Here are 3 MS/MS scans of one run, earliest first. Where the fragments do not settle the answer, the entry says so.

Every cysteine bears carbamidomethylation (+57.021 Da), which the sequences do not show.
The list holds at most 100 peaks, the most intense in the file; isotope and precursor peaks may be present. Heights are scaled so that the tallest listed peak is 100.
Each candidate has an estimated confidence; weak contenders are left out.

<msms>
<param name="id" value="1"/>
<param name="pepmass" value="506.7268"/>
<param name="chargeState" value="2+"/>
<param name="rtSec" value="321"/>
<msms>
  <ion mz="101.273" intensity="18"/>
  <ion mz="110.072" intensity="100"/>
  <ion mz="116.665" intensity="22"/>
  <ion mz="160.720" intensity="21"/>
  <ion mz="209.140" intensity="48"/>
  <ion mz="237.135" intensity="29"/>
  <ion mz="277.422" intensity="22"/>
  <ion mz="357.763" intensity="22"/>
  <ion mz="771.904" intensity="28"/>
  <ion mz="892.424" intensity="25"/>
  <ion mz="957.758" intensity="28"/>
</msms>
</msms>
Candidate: unassigned

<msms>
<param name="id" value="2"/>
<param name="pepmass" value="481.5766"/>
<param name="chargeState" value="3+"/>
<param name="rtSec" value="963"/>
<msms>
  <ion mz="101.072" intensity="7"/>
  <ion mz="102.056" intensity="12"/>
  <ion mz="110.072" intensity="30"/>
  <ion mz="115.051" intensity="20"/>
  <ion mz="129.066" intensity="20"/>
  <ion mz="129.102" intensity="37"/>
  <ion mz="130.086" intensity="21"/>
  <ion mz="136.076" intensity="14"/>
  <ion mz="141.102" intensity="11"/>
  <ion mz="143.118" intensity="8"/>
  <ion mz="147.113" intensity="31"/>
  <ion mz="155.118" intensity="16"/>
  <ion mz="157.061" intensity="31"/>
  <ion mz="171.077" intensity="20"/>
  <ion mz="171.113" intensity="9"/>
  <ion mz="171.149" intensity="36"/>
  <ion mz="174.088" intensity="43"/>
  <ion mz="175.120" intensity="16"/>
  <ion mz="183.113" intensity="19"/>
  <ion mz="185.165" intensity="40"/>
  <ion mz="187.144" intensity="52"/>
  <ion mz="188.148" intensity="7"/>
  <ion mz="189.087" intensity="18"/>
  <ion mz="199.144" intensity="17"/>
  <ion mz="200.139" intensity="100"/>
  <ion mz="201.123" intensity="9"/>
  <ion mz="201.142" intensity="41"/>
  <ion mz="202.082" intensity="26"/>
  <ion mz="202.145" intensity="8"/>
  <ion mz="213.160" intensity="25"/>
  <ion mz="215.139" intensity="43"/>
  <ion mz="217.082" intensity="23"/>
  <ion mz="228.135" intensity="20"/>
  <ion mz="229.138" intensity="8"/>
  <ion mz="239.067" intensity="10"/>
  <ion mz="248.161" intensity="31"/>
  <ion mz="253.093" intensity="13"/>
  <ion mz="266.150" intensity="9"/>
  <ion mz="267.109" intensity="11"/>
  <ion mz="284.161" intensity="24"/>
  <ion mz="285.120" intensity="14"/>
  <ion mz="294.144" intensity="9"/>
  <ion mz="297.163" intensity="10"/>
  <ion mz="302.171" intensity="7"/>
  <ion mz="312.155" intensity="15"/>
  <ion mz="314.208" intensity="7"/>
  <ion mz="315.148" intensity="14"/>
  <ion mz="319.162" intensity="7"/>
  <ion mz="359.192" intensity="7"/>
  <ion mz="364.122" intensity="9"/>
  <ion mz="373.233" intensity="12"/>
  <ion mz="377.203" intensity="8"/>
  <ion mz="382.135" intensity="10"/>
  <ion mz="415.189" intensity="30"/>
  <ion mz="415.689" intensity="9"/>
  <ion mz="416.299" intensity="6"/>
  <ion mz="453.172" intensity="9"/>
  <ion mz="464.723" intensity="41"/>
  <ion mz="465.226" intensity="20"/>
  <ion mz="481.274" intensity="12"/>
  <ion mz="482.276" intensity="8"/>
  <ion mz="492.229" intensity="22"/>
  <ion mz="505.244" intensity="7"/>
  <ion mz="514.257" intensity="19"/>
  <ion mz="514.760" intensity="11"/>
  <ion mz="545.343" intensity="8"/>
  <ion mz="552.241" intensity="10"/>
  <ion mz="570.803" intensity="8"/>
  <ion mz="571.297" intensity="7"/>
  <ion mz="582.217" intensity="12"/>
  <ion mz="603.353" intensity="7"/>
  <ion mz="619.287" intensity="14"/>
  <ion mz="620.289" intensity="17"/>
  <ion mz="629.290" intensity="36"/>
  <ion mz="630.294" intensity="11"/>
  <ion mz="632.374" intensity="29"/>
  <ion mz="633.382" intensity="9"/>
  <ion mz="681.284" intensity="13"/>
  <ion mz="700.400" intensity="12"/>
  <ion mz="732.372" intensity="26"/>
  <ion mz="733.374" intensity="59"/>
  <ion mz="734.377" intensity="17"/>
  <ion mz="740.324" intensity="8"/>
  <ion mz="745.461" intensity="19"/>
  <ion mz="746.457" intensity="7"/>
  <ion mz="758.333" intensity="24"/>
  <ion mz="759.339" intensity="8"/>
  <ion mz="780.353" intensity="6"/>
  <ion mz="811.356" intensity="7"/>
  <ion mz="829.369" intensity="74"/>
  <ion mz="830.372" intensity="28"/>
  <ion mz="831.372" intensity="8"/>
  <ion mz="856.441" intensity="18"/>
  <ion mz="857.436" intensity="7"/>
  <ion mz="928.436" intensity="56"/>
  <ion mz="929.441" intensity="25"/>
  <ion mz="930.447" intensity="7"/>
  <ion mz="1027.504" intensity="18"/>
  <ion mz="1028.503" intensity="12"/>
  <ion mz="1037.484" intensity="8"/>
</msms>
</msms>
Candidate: NSSPEPQALTPSSK
Estimated confidence: 0.30
Competing matches: NFNRTVFAEDTK isolated at M+1 (prob. 0.15)
Matched peaks (top candidate): 147.11 [y1 +K], 202.08 [b2 +NS], 740.32 [b7], 811.36 [b8 +A], 129.10 [y1-H2O], 130.09 [y1-NH3], 174.09 [a2], 101.07 [immonium Q], 102.06 [immonium E]

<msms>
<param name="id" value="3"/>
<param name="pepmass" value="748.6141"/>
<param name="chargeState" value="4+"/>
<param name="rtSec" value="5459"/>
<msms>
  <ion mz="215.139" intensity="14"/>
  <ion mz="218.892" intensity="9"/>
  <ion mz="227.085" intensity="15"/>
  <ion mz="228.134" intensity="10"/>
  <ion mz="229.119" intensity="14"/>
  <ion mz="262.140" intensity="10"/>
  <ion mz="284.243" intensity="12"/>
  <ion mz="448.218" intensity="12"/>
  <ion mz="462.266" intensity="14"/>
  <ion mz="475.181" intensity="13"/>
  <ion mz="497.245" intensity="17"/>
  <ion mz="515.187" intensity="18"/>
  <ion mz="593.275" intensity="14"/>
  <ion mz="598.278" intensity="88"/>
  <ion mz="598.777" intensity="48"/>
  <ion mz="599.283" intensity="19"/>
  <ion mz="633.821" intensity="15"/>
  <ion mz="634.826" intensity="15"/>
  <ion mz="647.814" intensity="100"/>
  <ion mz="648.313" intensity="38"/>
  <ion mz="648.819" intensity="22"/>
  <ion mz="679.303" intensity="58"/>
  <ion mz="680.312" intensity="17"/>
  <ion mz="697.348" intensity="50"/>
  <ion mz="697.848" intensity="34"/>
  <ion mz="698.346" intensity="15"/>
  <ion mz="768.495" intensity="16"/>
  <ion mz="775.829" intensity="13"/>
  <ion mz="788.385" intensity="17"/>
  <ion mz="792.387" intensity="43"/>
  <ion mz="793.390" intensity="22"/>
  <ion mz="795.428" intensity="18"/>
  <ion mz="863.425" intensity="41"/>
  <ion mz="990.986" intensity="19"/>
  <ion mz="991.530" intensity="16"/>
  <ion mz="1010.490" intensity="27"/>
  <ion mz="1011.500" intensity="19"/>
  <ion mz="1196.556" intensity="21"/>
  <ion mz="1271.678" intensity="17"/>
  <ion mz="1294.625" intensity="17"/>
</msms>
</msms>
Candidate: no peptide assigned

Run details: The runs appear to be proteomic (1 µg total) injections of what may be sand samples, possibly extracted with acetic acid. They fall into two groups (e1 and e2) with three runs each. Digestion: trypsin. Spectra were acquired by HCD fragmentation.